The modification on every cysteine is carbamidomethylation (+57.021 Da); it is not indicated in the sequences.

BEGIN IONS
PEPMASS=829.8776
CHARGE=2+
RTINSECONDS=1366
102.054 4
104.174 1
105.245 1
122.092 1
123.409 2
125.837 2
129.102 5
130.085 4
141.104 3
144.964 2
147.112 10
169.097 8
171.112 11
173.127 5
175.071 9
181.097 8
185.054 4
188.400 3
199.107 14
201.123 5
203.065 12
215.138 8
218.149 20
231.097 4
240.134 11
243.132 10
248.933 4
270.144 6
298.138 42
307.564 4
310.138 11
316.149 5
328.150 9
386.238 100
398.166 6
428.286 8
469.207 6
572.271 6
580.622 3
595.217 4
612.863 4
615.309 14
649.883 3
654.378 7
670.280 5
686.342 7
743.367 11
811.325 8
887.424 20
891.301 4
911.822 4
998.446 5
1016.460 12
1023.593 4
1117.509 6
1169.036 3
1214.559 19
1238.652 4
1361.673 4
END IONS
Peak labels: 147.11 [y1 +K] | 218.15 [y2 +A] | 386.24 [y4 +PA] | 615.31 [y7 +GGD] | 686.34 [y8 +A] | 743.37 [y9 +G] | 887.42 [y11 +GS] | 1016.46 [y12 +E] | 1117.51 [y13 +T] | 1214.56 [y14 +P] | 203.07 [b2 +DS] | 316.15 [b3 +L] | 129.10 [y1-H2O] | 130.09 [y1-NH3] | 201.12 [y2-NH3] | 998.45 [y12-H2O] | 185.05 [b2-H2O] | 298.14 [b3-H2O] | 175.07 [a2] | 169.10 [internal PA] | 171.11 [internal PT-CO] | 181.10 [internal PT-H2O] | 199.11 [internal PT] | 215.14 [internal LE-CO] | 231.10 [internal TE] | 240.13 [internal PAA] | 243.13 [internal LE] | 310.14 [internal EPT-H2O] | 328.15 [internal EPT] | 102.05 [imm. E]
Putative peptide: DSLEPTEGSGAGGDPAAK - firm, 99%
Chemical formula: C67H107N19O30; Calculated mass: 1657.7431 Da; Error: -1.5 ppm; Measured neutral mass: 1657.741 Da

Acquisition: Fragmentation mode: HCD. The peptides are synthetic standards.